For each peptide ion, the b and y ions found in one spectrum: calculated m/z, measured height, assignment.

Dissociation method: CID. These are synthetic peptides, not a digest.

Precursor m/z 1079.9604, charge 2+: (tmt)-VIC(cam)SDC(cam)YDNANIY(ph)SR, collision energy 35
329.239 10 b1
442.323 17 b2
505.181 14 y3
602.353 9 b3
618.265 8 y4
689.385 7 b4
732.308 16 y5
803.345 18 y6
804.412 82 b5
915.845 2 y14++
917.388 86 y7
964.443 9 b6
1032.415 18 y8
1127.506 11 b7
1195.478 8 y9
1242.533 100 b8
1355.509 27 y10
1356.576 25 b9
1427.613 13 b10
1470.536 5 y11
1541.656 11 b11
1557.568 10 y12
1654.740 19 b12
1717.598 7 y13
1830.682 12 y14
1897.770 3 b13
1984.802 3 b14

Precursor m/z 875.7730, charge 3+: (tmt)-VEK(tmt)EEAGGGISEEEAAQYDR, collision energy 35
329.239 5 b1
408.273 4 b3++
426.696 2 y7++
453.209 6 y3
458.281 16 b2
472.794 23 b4++
537.316 54 b5++
572.834 16 b6++
581.268 5 y4
599.255 3 y10++
601.345 11 b7++
629.856 26 b8++
652.305 19 y5
658.367 93 b9++
684.307 7 y12++
712.818 4 y13++
714.909 75 b10++
723.342 40 y6
741.329 2 y14++
758.425 32 b11++
776.847 5 y15++
815.539 4 b3
822.946 41 b12++
841.369 1 y16++
852.385 22 y7
887.467 27 b13++
905.890 3 y17++
944.582 4 b4
951.988 60 b14++
981.427 30 y8
987.507 52 b15++
1023.026 31 b16++
1073.624 10 b5
1084.519 14 y18++
1087.055 12 b17++
1110.470 14 y9
1144.661 7 b6
1149.040 17 y19++
1168.587 2 b18++
1197.502 59 y10
1201.683 5 b7
1226.100 100 b19++
1258.704 2 b8
1310.586 4 y11
1315.726 4 b9
1367.607 9 y12
1424.629 8 y13
1428.810 5 b10
1481.650 15 y14
1552.687 13 y15
1644.885 2 b12
1681.730 5 y16
1773.927 1 b13

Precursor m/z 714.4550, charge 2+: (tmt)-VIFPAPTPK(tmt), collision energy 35
329.239 26 b1
376.276 3 y1
420.263 2 y6++
442.323 46 b2
473.328 45 y2
493.797 3 y7++
574.376 1 y3
589.391 82 b3
671.429 37 y4
686.444 4 b4
742.466 8 y5
757.481 22 b5
839.519 100 y6
955.581 17 b7
986.587 39 y7
1099.671 24 y8

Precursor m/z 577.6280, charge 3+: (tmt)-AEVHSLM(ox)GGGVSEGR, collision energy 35
175.119 2 y1
232.140 25 y2
301.207 3 b1
302.656 2 y6++
333.692 45 b4++
361.183 3 y3
377.208 61 b5++
430.250 55 b2
433.195 12 y9++
433.750 31 b6++
448.215 19 y4
489.737 6 y10++
507.268 69 b7++
529.318 50 b3
533.253 9 y11++
535.779 19 b8++
547.283 11 y5
564.289 16 b9++
592.800 22 b10++
601.783 8 y12++
604.305 16 y6
642.334 38 b11++
651.317 39 y13++
661.326 23 y7
666.377 42 b4
685.850 3 b12++
718.348 100 y8
750.372 27 b13++
753.409 12 b5
778.882 5 b14++
865.383 55 y9
866.493 28 b6
978.467 12 y10
1065.499 14 y11

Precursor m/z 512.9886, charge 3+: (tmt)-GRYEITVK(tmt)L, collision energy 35
222.150 6 b2++
303.682 3 b3++
345.242 3 y4++
368.203 43 b4++
401.784 2 y5++
424.745 6 b5++
443.293 5 b2
466.305 7 y6++
475.269 100 b6++
489.360 37 y2
524.803 5 b7++
588.428 20 y3
625.887 9 y8++
689.476 44 y4
703.432 4 b8++
735.399 2 b4
802.560 15 y5
848.483 2 b5
931.603 2 y6
949.530 1 b6
1048.599 3 b7
1094.666 1 y7

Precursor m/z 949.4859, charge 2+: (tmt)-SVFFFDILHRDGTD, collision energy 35
317.202 5 b1
416.271 16 b2
563.339 26 b3
668.320 5 y11++
700.301 16 y6
710.407 16 b4
741.854 5 y12++
746.419 32 b10++
791.388 11 y13++
803.933 84 b11++
813.385 11 y7
832.443 11 b12++
857.476 16 b5
882.967 100 b13++
926.469 74 y8
972.503 74 b6
1041.496 11 y9
1085.587 16 b7
1188.564 16 y10
1198.671 16 b8
1335.730 16 b9
1482.701 11 y12

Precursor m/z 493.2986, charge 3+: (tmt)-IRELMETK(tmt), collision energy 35
239.165 2 y2++
250.181 15 b2++
314.703 26 b3++
343.254 3 b1
369.207 3 y4++
371.245 19 b4++
376.276 100 y1
425.749 3 y5++
436.765 27 b5++
477.323 81 y2
499.355 2 b2
501.286 34 b6++
551.810 24 b7++
568.321 5 y7++
606.366 65 y3
628.398 5 b3
737.406 16 y4
741.482 6 b4
850.491 10 y5
872.523 3 b5
979.533 3 y6
1001.565 3 b6
1102.613 2 b7

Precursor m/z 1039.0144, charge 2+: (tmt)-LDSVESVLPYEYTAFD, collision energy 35
343.254 2 b1
352.150 1 y3
453.198 2 y4
458.281 1 b2
616.261 4 y5
644.382 3 b4
745.304 4 y6
773.424 6 b5
860.456 7 b6
908.367 10 y7
959.525 75 b7
1005.420 83 y8
1072.609 100 b8
1118.504 64 y9
1169.661 1 b9
1217.573 2 y10
1304.604 2 y11
1332.725 4 b10
1461.767 5 b11
1624.831 3 b12
1725.878 1 b13